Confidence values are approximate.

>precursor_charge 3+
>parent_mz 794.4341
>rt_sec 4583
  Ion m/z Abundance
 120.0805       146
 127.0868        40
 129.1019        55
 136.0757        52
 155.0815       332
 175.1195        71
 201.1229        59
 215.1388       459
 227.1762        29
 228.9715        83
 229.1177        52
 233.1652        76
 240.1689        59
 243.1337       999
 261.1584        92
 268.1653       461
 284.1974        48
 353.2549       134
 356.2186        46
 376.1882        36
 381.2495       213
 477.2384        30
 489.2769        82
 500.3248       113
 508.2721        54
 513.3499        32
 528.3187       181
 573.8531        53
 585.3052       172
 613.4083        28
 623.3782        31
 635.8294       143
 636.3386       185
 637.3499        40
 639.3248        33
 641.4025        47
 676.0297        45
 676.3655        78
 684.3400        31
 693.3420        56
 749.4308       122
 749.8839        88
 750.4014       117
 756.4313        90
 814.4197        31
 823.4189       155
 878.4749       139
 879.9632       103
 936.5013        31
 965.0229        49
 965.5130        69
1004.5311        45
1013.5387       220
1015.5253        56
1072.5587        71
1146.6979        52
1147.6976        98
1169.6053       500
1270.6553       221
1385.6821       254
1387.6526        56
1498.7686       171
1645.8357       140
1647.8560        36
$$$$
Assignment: LEIPGLLFIDTPGHELFSNLR
Assignment confidence: almost certain
Other possibilities: nothing close
Modifications: none
Elemental formula: C111H173N27O31
Error: +0.6 ppm
Intensity explained: 85%
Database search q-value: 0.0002
Neutral mass: 2380.280 Da
Order not fixed by the main ion series: L1-E2, S18-L20
Fragment matches: 243.1337 b2, 1169.6053 y10, 268.1653 int IPG, 215.1388 a2, 155.0815 int PG, 1385.6821 y12, 1270.6553 y11, 1013.5387 y18++, 381.2495 int IPGL, 636.3386 y5, 528.3187 int PGLLF, 585.3052 y10++, 1498.7686 y13, 823.4189 y14++, 120.0805 immonium F, 635.8294 y11++, 1645.8357 y14, 878.4749 y7, 749.4308 y6, 879.9632 y15++, 261.1584 int LF, 749.8839 y13++, 489.2769 y4, 676.3655 y18+++ iso1, 233.1652 int LF-CO, 175.1195 y1, 1072.5587 y9, 201.1229 int ID-CO, 693.3420 y12++, 1015.5253 y8, 508.2721 y8++, 229.1177 int ID, 965.0229 y17++, 284.1974 int GLL, 641.4025 int PGLLFI, 356.2186 b3, 1004.5311 y18-H2O++, 676.0297 y18+++, 127.0868 int PG-CO, 376.1882 int FID, 936.5013 y16++, 684.3400 y12-H2O++, 814.4197 y14-H2O++, 623.3782 b6, 477.2384 int FIDT, 227.1762 int LL

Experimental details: Sample conditions: organism: Metallosphaera javensis and Candidatus Micrarchaeota ARM-1; material: whole cells; treatment: co-culture with symbiont ARM-1. Protein digestion was performed with trypsin. The instrument was Orbitrap Exploris 480, and the fragmentation method was HCD.